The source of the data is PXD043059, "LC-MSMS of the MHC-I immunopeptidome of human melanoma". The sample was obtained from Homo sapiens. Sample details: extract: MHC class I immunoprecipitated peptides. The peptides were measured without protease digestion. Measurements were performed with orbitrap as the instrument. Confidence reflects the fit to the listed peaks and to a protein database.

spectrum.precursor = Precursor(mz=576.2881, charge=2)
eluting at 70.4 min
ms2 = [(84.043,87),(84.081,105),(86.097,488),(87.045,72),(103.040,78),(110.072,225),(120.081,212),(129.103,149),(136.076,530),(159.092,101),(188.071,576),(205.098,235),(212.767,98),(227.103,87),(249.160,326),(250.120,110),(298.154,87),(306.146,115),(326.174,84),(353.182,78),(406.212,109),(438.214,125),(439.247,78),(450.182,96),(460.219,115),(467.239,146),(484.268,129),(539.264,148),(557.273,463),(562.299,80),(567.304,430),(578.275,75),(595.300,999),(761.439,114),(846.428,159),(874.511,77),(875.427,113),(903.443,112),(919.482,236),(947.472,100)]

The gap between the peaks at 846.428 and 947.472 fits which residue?
A gap of 101.044 fits threonine (T), residue mass 101.048.

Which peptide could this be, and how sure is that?
RYFQPPGTW [0.99]

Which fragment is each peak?
84.04  imm. Q-NH3
120.08  imm. F
136.08  imm. Y
159.09  imm. W
205.10  y(1)
298.15  b(4)++
306.15  y(2)
353.18  int(PPGT)
439.25  a(3)
460.22  y(4)
467.24  b(3)
539.26  y(5)-H2O
557.27  y(5)
567.30  a(4)
578.28  b(4)-NH3
595.30  b(4)
846.43  b(7)
919.48  a(8)
947.47  b(8)

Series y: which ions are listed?
y1, y2, y4 and y5.

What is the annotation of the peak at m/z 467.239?
The signal at m/z 467.239 is annotated b(3): the first 3 residues (RYF), charge 1+.